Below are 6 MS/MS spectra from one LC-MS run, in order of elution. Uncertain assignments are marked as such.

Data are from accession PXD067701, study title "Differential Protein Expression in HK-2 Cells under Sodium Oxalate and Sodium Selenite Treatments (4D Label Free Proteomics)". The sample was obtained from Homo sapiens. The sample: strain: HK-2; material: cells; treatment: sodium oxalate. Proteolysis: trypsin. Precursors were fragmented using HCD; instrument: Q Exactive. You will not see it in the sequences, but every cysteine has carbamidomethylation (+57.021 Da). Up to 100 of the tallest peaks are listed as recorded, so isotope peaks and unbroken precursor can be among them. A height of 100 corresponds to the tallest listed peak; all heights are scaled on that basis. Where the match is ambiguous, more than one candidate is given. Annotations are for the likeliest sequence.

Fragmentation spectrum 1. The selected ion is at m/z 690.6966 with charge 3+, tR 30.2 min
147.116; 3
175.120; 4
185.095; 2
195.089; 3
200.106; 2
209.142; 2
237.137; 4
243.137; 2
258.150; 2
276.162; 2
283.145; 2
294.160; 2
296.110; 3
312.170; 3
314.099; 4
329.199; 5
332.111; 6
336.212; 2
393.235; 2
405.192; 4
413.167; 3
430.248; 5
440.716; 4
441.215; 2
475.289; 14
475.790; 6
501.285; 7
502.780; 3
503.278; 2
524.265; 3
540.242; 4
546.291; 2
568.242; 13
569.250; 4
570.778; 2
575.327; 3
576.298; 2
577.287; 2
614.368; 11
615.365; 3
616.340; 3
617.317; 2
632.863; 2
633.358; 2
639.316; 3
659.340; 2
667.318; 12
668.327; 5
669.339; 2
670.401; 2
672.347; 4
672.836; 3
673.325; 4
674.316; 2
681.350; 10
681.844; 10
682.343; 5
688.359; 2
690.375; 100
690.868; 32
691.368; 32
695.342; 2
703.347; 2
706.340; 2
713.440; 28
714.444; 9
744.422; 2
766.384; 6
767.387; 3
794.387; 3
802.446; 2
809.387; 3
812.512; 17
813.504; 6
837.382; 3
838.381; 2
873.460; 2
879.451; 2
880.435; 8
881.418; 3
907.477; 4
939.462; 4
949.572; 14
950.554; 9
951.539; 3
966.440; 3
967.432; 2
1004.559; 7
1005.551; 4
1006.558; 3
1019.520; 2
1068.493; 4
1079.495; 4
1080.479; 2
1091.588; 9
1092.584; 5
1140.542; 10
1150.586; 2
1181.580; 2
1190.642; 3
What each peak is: 147.116 is y1; 195.089 is b2; 258.150 is y2-H2O; 276.162 is y2; 294.160 is b3; 405.192 is b8²⁺; 440.716 is b9²⁺; 441.215 is b9²⁺ M+1; 502.780 is y8²⁺; 503.278 is y8²⁺ M+1; 524.265 is b5; 546.291 is y9²⁺; 688.359 is y12²⁺; 695.342 is b7; 744.422 is y6; 809.387 is b8; 880.435 is y16-NH3²⁺; 907.477 is y7; 1004.559 is y8; 1091.588 is y9; 1092.584 is y9 M+1; 1190.642 is y10
Shortlist:
- GHVVMGNNAVSPYQQVIEK - 99%
Calculated mass: 2069.0364 Da
Bonds covered: 12 of 18
Cleavage: one end was not made by the enzyme

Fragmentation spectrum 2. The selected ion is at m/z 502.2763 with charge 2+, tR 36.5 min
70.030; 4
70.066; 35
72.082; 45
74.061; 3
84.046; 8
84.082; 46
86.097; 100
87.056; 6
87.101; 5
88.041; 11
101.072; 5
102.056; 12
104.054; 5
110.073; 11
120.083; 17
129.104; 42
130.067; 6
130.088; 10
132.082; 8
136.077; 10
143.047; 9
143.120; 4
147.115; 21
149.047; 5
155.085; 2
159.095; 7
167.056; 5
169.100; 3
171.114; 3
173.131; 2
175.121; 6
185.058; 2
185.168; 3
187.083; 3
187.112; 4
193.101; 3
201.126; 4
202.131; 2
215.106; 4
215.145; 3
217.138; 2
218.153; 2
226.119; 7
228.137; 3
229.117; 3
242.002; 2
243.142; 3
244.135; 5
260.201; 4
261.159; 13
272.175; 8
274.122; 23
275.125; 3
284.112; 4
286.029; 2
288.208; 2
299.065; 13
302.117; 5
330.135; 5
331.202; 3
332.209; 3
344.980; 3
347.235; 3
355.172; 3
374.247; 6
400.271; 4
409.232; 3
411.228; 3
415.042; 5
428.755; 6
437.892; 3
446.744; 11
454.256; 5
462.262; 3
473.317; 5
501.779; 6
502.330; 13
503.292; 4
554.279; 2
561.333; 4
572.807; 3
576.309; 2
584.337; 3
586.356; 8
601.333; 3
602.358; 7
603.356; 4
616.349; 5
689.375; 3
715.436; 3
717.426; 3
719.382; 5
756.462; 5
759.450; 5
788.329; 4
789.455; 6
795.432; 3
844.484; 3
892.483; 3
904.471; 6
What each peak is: 72.082 is imm V; 84.082 is imm K-NH3; 86.097 is imm L/I; 87.101 is imm L/I M+1; 88.041 is imm D; 129.104 is y1-H2O; 130.088 is y1-NH3; 147.115 is y1; 187.112 is a2; 215.106 is b2; 260.201 is y2; 330.135 is b3; 347.235 is y3; 462.262 is y4; 561.333 is y5; 904.471 is y8
Shortlist:
- VDDLVDSLK - 95%
Calculated mass: 1002.5233 Da
Bonds covered: 8 of 8
Cleavage: one end was not made by the enzyme

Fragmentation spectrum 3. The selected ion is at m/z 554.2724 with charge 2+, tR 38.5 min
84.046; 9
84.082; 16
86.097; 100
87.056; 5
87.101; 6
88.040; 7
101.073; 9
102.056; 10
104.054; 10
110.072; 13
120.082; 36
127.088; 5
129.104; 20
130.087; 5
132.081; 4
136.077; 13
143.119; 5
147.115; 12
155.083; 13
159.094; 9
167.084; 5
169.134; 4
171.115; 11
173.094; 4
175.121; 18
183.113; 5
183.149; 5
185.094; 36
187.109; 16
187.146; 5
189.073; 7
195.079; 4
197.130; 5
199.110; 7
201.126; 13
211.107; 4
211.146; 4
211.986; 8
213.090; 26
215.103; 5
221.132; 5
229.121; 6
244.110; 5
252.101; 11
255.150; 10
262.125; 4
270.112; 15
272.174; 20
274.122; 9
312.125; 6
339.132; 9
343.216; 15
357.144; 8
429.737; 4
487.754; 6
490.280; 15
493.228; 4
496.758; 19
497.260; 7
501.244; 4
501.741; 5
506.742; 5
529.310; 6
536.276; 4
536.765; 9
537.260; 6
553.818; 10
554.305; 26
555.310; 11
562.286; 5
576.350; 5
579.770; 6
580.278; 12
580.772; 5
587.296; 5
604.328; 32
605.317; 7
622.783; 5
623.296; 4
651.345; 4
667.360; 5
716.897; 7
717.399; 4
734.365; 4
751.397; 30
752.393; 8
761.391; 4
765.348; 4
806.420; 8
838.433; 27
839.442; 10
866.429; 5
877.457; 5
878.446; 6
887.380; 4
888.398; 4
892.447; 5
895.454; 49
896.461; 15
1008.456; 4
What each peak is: 87.056 is imm N; 88.040 is a1; 120.082 is imm F; 175.121 is y1; 185.094 is a2; 195.079 is b2-H2O; 213.090 is b2; 252.101 is b3-H2O; 255.150 is y2-NH3; 270.112 is b3; 272.174 is y2; 339.132 is b4-H2O; 343.216 is y3; 357.144 is b4; 487.754 is y9-H2O²⁺; 490.280 is y4; 496.758 is y9²⁺; 497.260 is y9²⁺ M+1; 587.296 is y5-NH3; 604.328 is y5; 734.365 is y6-NH3; 751.397 is y6; 838.433 is y7; 839.442 is y7 M+1; 895.454 is y8; 896.461 is y8 M+1
Shortlist:
- DPGSFNFAPR - 99%
Calculated mass: 1106.5145 Da
Bonds covered: 9 of 9
Cleavage: one end was not made by the enzyme

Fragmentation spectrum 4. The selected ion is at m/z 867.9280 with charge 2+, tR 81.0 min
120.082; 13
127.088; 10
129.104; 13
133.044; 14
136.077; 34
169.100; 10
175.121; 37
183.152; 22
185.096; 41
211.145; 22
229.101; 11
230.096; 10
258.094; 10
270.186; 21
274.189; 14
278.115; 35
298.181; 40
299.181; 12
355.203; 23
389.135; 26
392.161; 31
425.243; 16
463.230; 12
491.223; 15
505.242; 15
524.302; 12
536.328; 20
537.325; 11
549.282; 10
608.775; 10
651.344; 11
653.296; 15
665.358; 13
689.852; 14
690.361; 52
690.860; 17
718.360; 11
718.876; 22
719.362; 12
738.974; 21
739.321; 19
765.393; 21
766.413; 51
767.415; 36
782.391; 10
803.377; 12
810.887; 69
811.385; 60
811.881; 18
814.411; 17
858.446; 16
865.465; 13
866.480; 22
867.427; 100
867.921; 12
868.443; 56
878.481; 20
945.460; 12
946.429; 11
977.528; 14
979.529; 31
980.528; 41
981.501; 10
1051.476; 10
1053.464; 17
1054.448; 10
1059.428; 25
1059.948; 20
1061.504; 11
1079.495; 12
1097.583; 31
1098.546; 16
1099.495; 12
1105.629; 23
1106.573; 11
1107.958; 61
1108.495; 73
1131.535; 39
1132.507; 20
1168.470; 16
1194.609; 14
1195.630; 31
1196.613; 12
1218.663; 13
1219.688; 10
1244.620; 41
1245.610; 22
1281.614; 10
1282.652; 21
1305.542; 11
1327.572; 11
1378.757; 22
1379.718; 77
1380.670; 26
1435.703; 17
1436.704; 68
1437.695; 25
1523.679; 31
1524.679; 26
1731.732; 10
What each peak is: 129.104 is y1-H2O; 136.077 is imm Y; 278.115 is b2; 392.161 is b3; 463.230 is a4; 491.223 is b4; 524.302 is y4; 782.391 is y6; 867.921 is precursor²⁺; 945.460 is y7; 1131.535 is y9; 1244.620 is y10
Shortlist:
- YNNVLGEYEEYITK - 90%
Calculated mass: 1733.8148 Da
Bonds covered: 7 of 13
Cleavage: one end was not made by the enzyme

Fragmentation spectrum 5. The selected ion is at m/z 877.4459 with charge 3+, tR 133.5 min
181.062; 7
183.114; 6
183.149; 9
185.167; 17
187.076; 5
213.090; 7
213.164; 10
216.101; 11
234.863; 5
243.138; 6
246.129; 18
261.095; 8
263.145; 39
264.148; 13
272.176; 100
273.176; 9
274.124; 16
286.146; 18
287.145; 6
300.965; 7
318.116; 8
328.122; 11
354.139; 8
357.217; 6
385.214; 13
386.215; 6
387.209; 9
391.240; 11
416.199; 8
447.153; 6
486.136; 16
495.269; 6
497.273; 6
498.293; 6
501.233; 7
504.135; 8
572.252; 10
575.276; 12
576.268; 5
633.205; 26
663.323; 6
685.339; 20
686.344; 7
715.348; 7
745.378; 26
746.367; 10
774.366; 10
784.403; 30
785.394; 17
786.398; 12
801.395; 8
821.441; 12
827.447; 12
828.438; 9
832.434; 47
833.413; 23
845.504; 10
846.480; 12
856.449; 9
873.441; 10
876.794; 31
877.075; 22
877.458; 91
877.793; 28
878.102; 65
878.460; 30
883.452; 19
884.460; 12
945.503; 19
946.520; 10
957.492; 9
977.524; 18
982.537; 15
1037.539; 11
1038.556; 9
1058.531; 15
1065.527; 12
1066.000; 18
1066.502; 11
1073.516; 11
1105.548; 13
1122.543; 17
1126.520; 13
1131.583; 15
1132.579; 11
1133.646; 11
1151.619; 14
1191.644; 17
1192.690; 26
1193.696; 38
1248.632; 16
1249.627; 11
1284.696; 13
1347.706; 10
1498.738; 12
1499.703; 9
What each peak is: 272.176 is y2; 354.139 is b3; 572.252 is b5; 575.276 is y5; 685.339 is b6; 686.344 is b6 M+1; 745.378 is y7; 784.403 is b7; 832.434 is y8; 883.452 is b8; 884.460 is b8 M+1; 945.503 is y9; 982.537 is b9; 1131.583 is y10; 1132.579 is y10 M+1; 1498.738 is b14
Shortlist:
- SHEFALVVVNDDTAWLSGLTSDPR as its M+1 isotope - 55%
- SHEFALVVVN[+0.9840]DDTAWLSGLTSDPR - 30%
Deamidation and a 13C precursor both add about 1 Da.

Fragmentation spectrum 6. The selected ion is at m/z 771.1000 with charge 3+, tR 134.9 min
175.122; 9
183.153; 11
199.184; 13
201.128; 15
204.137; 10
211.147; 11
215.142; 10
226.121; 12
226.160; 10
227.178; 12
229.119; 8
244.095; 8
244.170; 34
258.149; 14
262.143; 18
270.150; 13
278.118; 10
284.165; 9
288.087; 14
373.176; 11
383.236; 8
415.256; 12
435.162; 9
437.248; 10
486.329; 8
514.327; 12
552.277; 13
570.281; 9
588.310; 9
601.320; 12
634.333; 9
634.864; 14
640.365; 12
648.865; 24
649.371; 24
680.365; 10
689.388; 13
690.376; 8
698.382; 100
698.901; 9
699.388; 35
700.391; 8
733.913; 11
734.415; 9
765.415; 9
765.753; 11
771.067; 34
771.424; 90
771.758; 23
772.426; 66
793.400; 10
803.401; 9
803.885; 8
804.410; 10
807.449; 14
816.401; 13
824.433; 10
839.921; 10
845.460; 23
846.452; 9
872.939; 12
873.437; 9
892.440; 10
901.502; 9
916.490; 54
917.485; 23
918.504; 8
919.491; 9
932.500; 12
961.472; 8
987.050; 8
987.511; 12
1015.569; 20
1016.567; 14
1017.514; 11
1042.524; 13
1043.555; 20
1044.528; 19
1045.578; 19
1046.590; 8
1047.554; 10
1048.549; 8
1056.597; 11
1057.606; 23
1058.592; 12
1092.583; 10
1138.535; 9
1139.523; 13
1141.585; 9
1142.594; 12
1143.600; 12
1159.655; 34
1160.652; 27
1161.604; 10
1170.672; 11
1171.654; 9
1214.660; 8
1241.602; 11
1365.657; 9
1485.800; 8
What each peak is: 226.160 is b2; 262.143 is y2; 373.176 is y3-H2O; 601.320 is y5; 648.865 is b11²⁺; 649.371 is b11²⁺ M+1; 680.365 is y6-H2O; 689.388 is b12-H2O²⁺; 690.376 is y12²⁺; 698.382 is y6; 699.388 is y6 M+1; 700.391 is y6 M+2; 733.913 is b13²⁺; 734.415 is b13²⁺ M+1; 765.415 is precursor-NH3³⁺; 765.753 is precursor-NH3³⁺ M+1; 807.449 is b14²⁺; 845.460 is y7; 916.490 is y8; 917.485 is y8 M+1; 1015.569 is y9; 1016.567 is y9 M+1; 1043.555 is y18²⁺; 1159.655 is b10; 1160.652 is b10 M+1
Shortlist:
- KPLFFDLALNHVAFPPLEDK - 90%
Calculated mass: 2310.2412 Da
Bonds covered: 9 of 19
Cleavage: one end was not made by the enzyme